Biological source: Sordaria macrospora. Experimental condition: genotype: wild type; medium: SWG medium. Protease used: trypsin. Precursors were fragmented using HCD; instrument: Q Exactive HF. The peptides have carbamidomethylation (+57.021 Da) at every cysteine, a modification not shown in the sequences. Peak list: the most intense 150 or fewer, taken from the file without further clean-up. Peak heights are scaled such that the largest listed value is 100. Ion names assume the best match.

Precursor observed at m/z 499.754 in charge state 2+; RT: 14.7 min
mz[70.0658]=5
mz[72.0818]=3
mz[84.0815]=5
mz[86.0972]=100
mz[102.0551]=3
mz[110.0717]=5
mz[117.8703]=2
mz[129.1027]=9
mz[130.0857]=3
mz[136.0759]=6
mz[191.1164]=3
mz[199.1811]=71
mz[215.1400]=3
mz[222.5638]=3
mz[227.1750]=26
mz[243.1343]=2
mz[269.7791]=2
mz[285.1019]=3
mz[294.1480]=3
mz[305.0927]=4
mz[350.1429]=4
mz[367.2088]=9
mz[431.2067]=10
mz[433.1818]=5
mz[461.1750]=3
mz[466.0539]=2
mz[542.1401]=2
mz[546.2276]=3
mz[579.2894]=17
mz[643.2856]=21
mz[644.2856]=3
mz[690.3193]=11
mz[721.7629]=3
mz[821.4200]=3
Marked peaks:
y2 +M[Oxidation]K: 294.1480
y3 +H: 431.2067
y4 +D: 546.2276
y5 +P: 643.2856
b2 +LL: 227.1750
y1-H2O: 129.1027
y1-NH3: 130.0857
y3-CH4SO: 367.2088
y5-CH4SO: 579.2894
a2: 199.1811
internal LE-CO: 215.1400
internal LE: 243.1343
internal HM[Oxidation]: 285.1019
internal PDH: 350.1429
Imm-P: 70.0658
Imm-K-NH3: 84.0815
Imm-L/I: 86.0972
Imm-E: 102.0551
Imm-H: 110.0717
y5+i: 644.2856
Best hit: LLEPDHM[Oxidation]K
Posterior probability: 0.99
Mods: oxidation on M7; Chemical formula: C43H71N11O14S; Calculated mass: 997.4903 Da; Bond coverage: 5 of 7; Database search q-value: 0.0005; From protein: Dihydroneopterin aldolase/epimerase domain-containing protein (SMACR_04808, A0A8S8ZRG6); Precursor neutral mass: 997.493 Da